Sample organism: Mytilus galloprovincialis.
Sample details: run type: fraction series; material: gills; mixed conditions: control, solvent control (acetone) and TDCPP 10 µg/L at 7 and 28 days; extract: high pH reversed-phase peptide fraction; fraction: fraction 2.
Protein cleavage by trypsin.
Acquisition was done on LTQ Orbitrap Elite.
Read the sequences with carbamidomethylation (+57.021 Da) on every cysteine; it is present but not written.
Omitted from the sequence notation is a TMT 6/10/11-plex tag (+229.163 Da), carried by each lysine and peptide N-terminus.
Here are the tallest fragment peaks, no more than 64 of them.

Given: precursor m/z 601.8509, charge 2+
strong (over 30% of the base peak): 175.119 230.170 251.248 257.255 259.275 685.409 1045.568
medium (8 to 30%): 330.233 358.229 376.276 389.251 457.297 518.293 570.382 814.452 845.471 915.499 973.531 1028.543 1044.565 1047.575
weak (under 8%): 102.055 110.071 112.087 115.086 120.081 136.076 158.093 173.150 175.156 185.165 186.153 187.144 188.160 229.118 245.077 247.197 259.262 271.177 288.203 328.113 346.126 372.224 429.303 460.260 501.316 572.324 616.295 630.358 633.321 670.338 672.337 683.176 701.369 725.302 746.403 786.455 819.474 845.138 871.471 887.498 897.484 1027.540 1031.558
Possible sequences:
- QVIDETLR: 99%
Molecular formula: C49[13C]4H92N13[15N]O17
Explained intensity: 44%
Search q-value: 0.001
From protein: Cytochrome P450, family 20, subfamily A (MGAL_10B066262, A0A8B6EUB2)
Protein's organism: Mytilus galloprovincialis
Residues the ladder does not order: none
Assignments: 175.119: y_1; 288.203: y_2; 389.251: y_3; 518.293: y_4; 633.321: y_5; 746.403: y_6; 845.471: y_7; 358.229: b_1; 457.297: b_2; 570.382: b_3; 685.409: b_4; 814.452: b_5; 915.499: b_6; 158.093: y_1-NH3; 271.177: y_2-NH3; 372.224: y_3-NH3; 616.295: y_5-NH3; 897.484: b_6-H2O; 330.233: a_1; 429.303: a_2; 786.455: a_5; 887.498: a_6; 328.113: int(DET-H2O); 346.126: int(DET); 102.055: imm. E; 112.087: imm. R-NH3; 230.170: whole tag